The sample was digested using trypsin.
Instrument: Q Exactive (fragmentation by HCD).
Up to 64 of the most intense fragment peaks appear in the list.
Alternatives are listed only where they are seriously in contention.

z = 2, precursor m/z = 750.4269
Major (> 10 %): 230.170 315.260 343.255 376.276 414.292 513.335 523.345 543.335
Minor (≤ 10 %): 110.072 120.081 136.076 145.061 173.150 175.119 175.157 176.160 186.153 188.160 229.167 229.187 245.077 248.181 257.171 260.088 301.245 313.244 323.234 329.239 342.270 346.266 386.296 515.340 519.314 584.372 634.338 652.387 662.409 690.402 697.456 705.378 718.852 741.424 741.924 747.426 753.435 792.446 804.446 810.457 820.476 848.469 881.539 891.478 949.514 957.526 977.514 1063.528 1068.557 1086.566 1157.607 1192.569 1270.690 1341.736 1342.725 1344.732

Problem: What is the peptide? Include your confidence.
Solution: (tmt)-LAEFGTEFK(tmt) (probable)

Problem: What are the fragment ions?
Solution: tag ion = 230.17; y1 = 376.28; b1 = 343.26; b3 = 543.34; b2 = 414.29; a1 = 315.26; y2 = 523.35; y5 = 810.46; y6 = 957.53; a3 = 515.34; b4 = 690.40; y8 = 1157.61; y3 = 652.39; b7 = 977.51; y4 = 753.44; F immonium = 120.08; b5 = 747.43; b6 = 848.47; a4 = 662.41; a2 = 386.30; y7 = 1086.57; a6 = 820.48; prec-NH3++ = 741.92; a7 = 949.51; y7-H2O = 1068.56; y5-H2O = 792.45; prec-H2O++ = 741.42

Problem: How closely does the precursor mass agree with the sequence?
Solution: By calculation the m/z is 750.4291, which means an error of -3.0 ppm.